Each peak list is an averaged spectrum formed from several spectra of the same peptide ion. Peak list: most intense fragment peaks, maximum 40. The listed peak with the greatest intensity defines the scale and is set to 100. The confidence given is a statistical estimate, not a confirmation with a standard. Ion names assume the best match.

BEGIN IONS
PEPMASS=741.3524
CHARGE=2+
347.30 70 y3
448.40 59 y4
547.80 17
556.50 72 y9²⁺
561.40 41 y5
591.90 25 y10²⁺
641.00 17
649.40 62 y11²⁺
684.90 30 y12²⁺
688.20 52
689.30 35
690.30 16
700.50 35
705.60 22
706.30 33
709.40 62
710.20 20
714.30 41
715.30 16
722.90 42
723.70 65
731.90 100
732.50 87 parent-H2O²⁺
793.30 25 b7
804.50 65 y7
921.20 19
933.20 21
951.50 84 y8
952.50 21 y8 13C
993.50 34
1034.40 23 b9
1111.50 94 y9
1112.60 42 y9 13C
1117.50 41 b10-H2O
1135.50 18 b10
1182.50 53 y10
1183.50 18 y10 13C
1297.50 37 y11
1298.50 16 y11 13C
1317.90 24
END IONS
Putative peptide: IADAC[Carbamidomethyl]M[Oxidation]DQLTSLK (0.99)
Modified residues: carbamidomethylation on C5 and oxidation on M6
Protein match: Vacuolar protein sorting-associated protein 35 (vps35, O74552)
Stretches of unproven order: S11-K13

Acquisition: Sample origin: Schizosaccharomyces pombe. Precursor fragmentation: CID. Low-resolution MS/MS; allow 0.5 m/z on fragment masses.